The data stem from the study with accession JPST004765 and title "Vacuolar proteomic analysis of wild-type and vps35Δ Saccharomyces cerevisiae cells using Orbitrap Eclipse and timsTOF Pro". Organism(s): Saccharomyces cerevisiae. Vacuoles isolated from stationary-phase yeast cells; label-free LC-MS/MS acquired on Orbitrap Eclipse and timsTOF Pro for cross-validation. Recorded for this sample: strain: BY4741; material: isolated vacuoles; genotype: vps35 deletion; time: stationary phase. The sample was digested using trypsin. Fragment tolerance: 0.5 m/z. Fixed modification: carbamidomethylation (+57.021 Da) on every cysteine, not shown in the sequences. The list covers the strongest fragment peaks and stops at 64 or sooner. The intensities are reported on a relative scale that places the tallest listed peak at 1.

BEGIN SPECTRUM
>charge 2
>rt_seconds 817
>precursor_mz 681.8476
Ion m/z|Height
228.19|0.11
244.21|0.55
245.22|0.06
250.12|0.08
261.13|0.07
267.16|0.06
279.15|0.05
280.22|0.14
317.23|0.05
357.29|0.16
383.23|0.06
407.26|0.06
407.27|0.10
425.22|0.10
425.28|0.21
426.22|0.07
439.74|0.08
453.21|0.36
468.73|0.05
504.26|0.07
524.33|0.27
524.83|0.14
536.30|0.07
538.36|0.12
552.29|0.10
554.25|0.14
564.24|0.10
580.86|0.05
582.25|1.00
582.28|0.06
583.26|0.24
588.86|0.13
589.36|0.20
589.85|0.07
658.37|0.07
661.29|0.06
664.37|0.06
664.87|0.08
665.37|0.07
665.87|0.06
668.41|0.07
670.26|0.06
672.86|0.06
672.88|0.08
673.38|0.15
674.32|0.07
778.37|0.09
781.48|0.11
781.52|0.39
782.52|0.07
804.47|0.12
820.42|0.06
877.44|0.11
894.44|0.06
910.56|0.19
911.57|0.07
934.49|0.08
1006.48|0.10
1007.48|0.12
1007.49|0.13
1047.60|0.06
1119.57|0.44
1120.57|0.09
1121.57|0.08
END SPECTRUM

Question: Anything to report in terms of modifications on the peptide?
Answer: Negative.

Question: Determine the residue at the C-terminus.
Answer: The residue is lysine (K).

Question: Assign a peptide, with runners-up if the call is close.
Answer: GEEHEPVVEIPK
Match probability: 0.99
Other candidates: none

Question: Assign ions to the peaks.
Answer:
b5 582.25
y2 244.21
b10 1119.57
y7 781.52
b4 453.21
y9^2 524.33
a4 425.28
y8 910.56
y3 357.29
a5 554.25
y10^2 588.86
b8 877.44
b5-H2O 564.24
b9 1006.48
b7 778.37
b10 iso1 1120.57
precursor-H2O^2 672.88
y8 iso1 911.57
y7 iso1 782.52
b6-H2O 661.29
y9 1047.60

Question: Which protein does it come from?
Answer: High-affinity hexose transporter HXT6 (HXT6, P39003), residues 45 to 56 (shared; other genes: 1).

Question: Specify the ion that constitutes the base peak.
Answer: The identity of the m/z 582.25 peak is b5: the first 5 residues (GEEHE), charge 1+.

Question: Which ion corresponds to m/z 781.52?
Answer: The peak at m/z 781.52 is assigned to y7, which represents the last 7 residues (PVVEIPK), charge 1+.

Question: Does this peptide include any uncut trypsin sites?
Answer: The peptide contains none.